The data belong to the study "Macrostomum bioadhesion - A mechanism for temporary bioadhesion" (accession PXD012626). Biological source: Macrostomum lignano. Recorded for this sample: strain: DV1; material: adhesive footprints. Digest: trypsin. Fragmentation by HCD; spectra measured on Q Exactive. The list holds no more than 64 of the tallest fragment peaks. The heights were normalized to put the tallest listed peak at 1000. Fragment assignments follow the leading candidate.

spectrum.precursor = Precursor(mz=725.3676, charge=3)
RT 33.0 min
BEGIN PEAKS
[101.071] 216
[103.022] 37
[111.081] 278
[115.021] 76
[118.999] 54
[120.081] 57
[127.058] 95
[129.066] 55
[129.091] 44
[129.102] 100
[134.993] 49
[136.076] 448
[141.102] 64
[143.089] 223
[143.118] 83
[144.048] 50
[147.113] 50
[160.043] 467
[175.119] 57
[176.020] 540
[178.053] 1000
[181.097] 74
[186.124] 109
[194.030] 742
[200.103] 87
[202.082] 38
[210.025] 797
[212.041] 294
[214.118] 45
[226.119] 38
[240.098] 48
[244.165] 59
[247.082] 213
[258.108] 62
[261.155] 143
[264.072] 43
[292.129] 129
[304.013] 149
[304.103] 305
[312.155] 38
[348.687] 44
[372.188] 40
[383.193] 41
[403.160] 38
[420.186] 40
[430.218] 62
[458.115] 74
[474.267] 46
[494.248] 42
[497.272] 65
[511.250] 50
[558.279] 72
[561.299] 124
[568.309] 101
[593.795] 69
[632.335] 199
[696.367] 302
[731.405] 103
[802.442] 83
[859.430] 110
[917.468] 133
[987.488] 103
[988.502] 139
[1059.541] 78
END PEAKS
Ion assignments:
y1 +K	147.11
y2 +N	261.16
y4 +NV	474.27
y5 +S	561.30
y6 +A	632.34
y7 +V	731.41
y8 +A	802.44
y9 +D	917.47
y10 +A	988.50
y11 +A	1059.54
b1 +(cam)-K	186.12
b4 +PDV	497.27
b5 +A	568.31
b6 +Q	696.37
b6++	348.69
b7 +Y	859.43
b7++	430.22
b8 +Q	987.49
b8++	494.25
b9++ +Q	558.28
b10++ +A	593.80
y1-H2O	129.10
int. AAD	258.11
int. PDV	312.16
int. VASN	372.19
int. PDVA	383.19
int. QYQ	420.19
int. PDVAQ	511.25
imm(Q)	101.07
imm(Y)	136.08
Ranking:
* (cam)-KPDVAQYQQAADAVASNVNK	0.75
* K(cam)PDVAQYQQAADAVASNVNK	0.10
* none of these	0.15